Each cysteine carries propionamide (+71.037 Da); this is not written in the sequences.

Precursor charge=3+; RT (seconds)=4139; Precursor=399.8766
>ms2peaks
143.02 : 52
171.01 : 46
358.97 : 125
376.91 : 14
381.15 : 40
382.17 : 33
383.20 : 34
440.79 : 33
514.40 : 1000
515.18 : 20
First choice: GLFDFLDDKK, probability 0.90
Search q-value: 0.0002
Labelled peaks:
ion	m/z
a2	143.02
b2	171.01
y9³⁺	381.15
y6²⁺	383.20
y7²⁺	440.79
y8²⁺	514.40

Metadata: Recorded for this sample: run type: fraction series; organism: Methanosaeta and Candidatus Velamenicoccus archaeovorus (enrichment culture); material: cells; medium: methanogenic medium with limonene as carbon source; extract: 10 000 S pellet (10kS cells); fraction: gel slice 02. The protease here was trypsin. The instrument in this experiment was LTQ Orbitrap Velos; ions were fragmented by CID. Fragment m/z values are accurate only to about 0.5.